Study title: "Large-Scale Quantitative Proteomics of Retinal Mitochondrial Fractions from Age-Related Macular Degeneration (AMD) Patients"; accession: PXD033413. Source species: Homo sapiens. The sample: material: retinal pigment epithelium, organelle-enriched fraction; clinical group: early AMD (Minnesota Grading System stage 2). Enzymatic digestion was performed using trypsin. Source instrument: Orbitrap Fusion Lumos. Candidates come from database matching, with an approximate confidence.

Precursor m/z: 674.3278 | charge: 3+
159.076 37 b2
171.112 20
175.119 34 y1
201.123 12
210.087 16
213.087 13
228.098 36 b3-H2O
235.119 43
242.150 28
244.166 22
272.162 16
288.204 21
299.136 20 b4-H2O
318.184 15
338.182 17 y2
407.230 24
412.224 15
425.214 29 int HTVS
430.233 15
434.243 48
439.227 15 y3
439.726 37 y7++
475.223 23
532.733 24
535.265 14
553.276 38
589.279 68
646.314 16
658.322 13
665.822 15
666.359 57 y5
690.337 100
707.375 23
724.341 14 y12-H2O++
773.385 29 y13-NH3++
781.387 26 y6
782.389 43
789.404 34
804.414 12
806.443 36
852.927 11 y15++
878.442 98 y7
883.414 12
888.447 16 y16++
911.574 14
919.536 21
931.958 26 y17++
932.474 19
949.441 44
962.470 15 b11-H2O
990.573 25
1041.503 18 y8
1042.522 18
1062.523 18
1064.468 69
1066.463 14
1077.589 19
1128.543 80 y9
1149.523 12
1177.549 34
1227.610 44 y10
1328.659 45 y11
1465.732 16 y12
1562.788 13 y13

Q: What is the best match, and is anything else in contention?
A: ASSAAAPHTVSYPDNLTYR, probability 98%

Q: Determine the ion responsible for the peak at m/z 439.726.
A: m/z 439.726: y7++, the last 7 residues (PDNLTYR), charge 2+.

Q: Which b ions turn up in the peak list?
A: b2.

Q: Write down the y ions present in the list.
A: y1, y2, y3, y5, y6, y7, y8, y9, y10, y11, y12, y13, y15, y16 and y17.

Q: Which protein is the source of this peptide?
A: Diacylglycerol O-acyltransferase 1 (DGAT1, O75907), residues 232 to 250.